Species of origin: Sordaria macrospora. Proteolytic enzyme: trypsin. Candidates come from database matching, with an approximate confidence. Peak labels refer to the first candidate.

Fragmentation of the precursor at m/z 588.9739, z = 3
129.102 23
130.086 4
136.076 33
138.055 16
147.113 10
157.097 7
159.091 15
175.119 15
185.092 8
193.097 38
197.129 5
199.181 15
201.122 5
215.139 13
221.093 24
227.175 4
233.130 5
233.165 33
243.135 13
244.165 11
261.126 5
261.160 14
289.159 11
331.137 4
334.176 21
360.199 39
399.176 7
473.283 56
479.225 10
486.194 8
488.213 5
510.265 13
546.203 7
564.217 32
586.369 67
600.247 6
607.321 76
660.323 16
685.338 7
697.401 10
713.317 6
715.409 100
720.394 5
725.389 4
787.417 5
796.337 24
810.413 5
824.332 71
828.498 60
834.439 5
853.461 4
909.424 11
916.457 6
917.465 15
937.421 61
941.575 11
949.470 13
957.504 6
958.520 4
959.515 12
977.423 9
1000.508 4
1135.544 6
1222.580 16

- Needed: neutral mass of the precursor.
  In daltons, 1763.900, from (m/z − 1.00728) × 3.

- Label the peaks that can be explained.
  175.119 y1 +R
289.159 y2 +N
360.199 y3 +A
473.283 y4 +L
586.369 y5 +L
715.409 y6 +E
828.498 y7 +I
941.575 y8 +I
564.217 b5
331.137 b6^2 +P
824.332 b7 +Y
937.421 b8 +I
697.401 y6-H2O
546.203 b5-H2O
796.337 a7
909.424 a8
157.097 int(SP-CO)
185.092 int(SP)
199.181 int(II-CO)
215.139 int(IE-CO)
227.175 int(II)
233.130 int(PY-CO)
243.135 int(IE)
261.126 int(PY)
136.076 immonium Y

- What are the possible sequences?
  DHSHSPYIIELLANR [high, 99%]

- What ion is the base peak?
  The identity of the m/z 715.409 peak is y6: the last 6 residues (ELLANR), charge 1+.

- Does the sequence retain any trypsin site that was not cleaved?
  None.